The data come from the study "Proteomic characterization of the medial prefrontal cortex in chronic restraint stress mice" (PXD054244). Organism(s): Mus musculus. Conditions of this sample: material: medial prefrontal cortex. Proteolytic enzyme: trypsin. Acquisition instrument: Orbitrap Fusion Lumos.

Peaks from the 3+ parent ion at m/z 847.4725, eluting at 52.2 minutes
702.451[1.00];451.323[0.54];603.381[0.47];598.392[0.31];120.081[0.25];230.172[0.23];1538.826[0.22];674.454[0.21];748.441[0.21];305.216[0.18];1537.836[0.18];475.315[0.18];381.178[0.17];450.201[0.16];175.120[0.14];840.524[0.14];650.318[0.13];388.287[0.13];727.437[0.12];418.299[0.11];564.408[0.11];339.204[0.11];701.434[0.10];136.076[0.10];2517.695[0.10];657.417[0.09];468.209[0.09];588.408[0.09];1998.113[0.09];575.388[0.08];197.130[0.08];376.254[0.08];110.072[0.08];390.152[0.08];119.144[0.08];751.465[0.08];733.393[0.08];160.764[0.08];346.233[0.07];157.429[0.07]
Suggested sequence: [TMTpro]-LGQVPPGESVTAMELEFK[TMTpro]
Assignment confidence: highly likely
Molecular formula: C102[13C]14H188N22[15N]4O34S
Calculated mass: 2539.3853 Da
Error: +4.1 ppm
Explained intensity: 58%
Bonds covered: 8 of 17
From protein: Receptor-type tyrosine-protein phosphatase F (Ptprf, A2A8L5)
Precursor neutral mass: 2539.396 Da
Fragment matches: {"imm(F)": 120.081, "internal VP": 197.130, "cleaved tag": 305.216, "internal PPGE": 381.178, "b1": 418.299, "y1": 451.323, "internal PPGES": 468.209, "b2": 475.315, "a3": 575.388, "y2": 598.392, "b3": 603.381, "a4": 674.454, "b4": 702.451, "y3": 727.437, "y4": 840.524}